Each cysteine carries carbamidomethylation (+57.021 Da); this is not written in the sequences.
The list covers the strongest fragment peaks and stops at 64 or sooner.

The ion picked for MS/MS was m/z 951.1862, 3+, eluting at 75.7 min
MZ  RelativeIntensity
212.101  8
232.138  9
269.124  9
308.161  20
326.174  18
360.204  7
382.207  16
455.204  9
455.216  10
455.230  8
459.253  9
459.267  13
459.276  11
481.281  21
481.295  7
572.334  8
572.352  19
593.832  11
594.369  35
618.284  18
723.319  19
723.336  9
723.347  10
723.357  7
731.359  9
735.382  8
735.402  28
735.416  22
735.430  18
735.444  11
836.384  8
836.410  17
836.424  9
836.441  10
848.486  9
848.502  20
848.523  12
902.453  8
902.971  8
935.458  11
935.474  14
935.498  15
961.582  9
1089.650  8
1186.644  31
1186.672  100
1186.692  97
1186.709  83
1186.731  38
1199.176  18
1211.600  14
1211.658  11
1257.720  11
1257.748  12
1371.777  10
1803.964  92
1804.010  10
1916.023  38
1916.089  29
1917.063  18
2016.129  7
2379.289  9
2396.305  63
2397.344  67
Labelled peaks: 1186.692: y10 | 1803.964: y16 | 2397.344: y22 | 735.416: y6 | 481.281: int. PNGLV | 308.161: b3-H2O | 848.502: y7 | 572.352: y5 | 1199.176: y22 2+ | 1917.063: y17 | 326.174: b3 | 836.410: b8 | 382.207: int. PNGL | 935.474: b9 | 459.267: y4 | 1257.720: y11 | 455.216: b4 | 1371.777: y12 | 723.336: b7 | 232.138: y2 | 2379.289: y22-H2O | 961.582: y8 | 269.124: int. PNG | 212.101: int. PN | 1089.650: y9 | 2016.129: y18 | 360.204: y3 | 481.295: y8 2+
Rank 1: [Gln->pyro-Glu]-QTIEPNGLVLPSFTNAPQLLYIVQGR
Probability: 99%
Could also be: none
PTMs: cyclisation to pyroglutamate on the N-terminus | Explained intensity: 44% | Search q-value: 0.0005 | Order not shown by the fragments: Q1-I3, P5-G7, P11-T14, G25-R26

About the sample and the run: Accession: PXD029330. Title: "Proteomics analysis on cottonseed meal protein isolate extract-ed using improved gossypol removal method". The sample derives from Gossypium hirsutum. The sample: material: cottonseed meal protein isolate; treatment: gossypol removal (phosphoric acid in ethanol). Protease used: trypsin. Spectra from TripleTOF 6600.